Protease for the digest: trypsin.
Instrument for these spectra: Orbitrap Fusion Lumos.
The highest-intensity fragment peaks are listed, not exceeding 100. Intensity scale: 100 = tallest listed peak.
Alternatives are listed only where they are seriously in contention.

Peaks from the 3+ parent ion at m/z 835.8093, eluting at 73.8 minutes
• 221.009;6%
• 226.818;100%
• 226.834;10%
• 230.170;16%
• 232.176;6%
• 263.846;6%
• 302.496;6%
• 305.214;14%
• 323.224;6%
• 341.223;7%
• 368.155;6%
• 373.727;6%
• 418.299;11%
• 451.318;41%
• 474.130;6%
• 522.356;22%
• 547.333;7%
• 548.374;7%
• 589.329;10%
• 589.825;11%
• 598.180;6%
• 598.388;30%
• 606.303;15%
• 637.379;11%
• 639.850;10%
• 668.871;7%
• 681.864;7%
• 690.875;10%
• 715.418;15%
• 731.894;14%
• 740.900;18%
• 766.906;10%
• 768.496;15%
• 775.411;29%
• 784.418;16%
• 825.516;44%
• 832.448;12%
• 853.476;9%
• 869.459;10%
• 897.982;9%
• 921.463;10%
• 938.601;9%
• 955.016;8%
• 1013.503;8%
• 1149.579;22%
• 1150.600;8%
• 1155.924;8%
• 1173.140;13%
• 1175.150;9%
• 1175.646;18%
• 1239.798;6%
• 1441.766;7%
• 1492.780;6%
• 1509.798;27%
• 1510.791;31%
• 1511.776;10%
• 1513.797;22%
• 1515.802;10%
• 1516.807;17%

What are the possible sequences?
[+304.2071]-GIRDATSATTTTSLGGLFK[+304.2071]
Match probability: 99%

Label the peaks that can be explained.
y1 +K[+304.2071] (451.318) | y2 +F (598.388) | y4 +GL (768.496) | y5 +G (825.516) | y6 +L (938.601) | y11++ (715.418) | b4++ (373.727) | b9++ (589.329) | b10++ +T (639.850) | b12++ +TT (740.900) | b13++ +S (784.418) | b15++ +LG (869.459) | b16++ +G (897.982) | b11-NH3++ (681.864) | b12-H2O++ (731.894) | b13-H2O++ (775.411) | b14-NH3++ (832.448) | whole tag (305.214) | b9++ isotope (589.825)